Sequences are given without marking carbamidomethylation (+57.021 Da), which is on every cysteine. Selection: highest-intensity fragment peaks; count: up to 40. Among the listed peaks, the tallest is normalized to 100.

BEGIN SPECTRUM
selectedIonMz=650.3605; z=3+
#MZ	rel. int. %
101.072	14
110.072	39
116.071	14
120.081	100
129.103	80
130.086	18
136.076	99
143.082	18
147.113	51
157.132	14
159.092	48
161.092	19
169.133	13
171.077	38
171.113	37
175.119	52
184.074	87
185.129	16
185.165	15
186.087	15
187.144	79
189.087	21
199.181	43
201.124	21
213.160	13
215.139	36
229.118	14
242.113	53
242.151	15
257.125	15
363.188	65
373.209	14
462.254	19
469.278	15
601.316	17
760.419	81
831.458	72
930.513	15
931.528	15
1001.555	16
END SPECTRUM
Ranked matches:
1. STAIVEYIAAVAGQLVSEK [0.99]
PTMs: none | Monoisotopic mass: 1948.0517 Da | Error: +4.1 ppm | Matched intensity: 63% | Backbone bonds with an ion: 11 of 18 | Source protein: Elongation factor 3 (NCU07922, Q7S9Z6) | Organism: Neurospora crassa | Stretches of unproven order: A3-I4, V5-E6, Y7-A9, G13-L15, S17-E18
Marked peaks: 147.113 (y1); 363.188 (y3); 462.254 (y4); 760.419 (y7); 831.458 (y8); 930.513 (y9); 1001.555 (y10); 931.528 (y18^2); 189.087 (b2); 373.209 (b4); 601.316 (b6); 129.103 (y1-18); 130.086 (y1-17); 171.077 (b2-18); 242.113 (b3-18); 161.092 (a2); 143.082 (internal AA); 157.132 (internal AI-28); 171.113 (internal AV); 185.129 (internal AI); 185.165 (internal IV-28); 186.087 (internal GQ); 201.124 (internal VE-28); 213.160 (internal IV); 229.118 (internal VE); 242.151 (internal QL); 257.125 (internal AGQ); 101.072 (immonium Q); 136.076 (immonium Y)

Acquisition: The analysed material came from Neurospora crassa. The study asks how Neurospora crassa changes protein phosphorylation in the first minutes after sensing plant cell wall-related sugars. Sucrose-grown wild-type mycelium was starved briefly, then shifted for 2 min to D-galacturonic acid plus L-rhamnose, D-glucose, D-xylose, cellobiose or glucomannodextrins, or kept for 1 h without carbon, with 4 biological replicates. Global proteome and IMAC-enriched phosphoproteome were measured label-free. Sample details: strain: FGSC 2489; genotype: wild type; medium: Vogel's salts, pre-grown on 2% sucrose; treatment: D-galacturonic acid + L-rhamnose; dose: 1 mM each; time: 2 minute. Proteolytic enzyme: trypsin. Data were collected on Q Exactive.